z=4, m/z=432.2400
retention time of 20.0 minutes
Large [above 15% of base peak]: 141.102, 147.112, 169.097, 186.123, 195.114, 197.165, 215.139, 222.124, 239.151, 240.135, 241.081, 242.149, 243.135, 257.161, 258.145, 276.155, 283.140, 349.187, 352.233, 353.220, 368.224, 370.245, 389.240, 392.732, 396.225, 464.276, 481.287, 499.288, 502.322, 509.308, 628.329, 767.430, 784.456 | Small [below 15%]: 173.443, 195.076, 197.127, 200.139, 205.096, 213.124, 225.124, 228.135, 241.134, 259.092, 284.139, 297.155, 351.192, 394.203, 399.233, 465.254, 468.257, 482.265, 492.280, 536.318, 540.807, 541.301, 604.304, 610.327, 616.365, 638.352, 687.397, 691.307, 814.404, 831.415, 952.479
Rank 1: KQLEEEGKPANIIEK (0.99)
Formula: C75H128N20O26; Source protein: Elongation factor Ts (tsf, Q8R600); Organism: Fusobacterium nucleatum; Residues whose order the peaks leave open: K1-Q2, E6-K8
Peaks accounted for: 141.102: PA-CO internal, 147.112: y1+, 169.097: PA internal, 186.123: GK internal, 200.139: NI-CO internal, 215.139: LE-CO internal, 225.124: LE-H2O internal, 228.135: NI internal, 239.151: b2-H2O+, 240.135: b2-NH3+, 241.081: EE-H2O internal, 242.149: QL internal, 243.135: LE internal, 257.161: b2+, 258.145: y2-H2O+, 259.092: EE internal, 276.155: y2+, 283.140: PAN internal, 352.233: b3-H2O+, 353.220: b3-NH3+, 370.245: b3+, 389.240: y3+, 392.732: y7++, 396.225: PANI internal, 482.265: b4-NH3+, 499.288: b4+, 502.322: y4+, 509.308: PANII internal, 540.807: y10-H2O++, 541.301: y10-NH3++, 604.304: b11-NH3++, 616.365: y5+, 628.329: b5+, 638.352: PANIIE internal, 687.397: y6+, 767.430: y7-NH3+, 784.456: y7+

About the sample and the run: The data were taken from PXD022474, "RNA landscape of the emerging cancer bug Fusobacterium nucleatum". Organism(s): Fusobacterium nucleatum subsp. nucleatum ATCC 23726. Experimental condition: strain: ATCC 23726. Digest: trypsin. The spectra come from Orbitrap Fusion, and fragmentation was by HCD.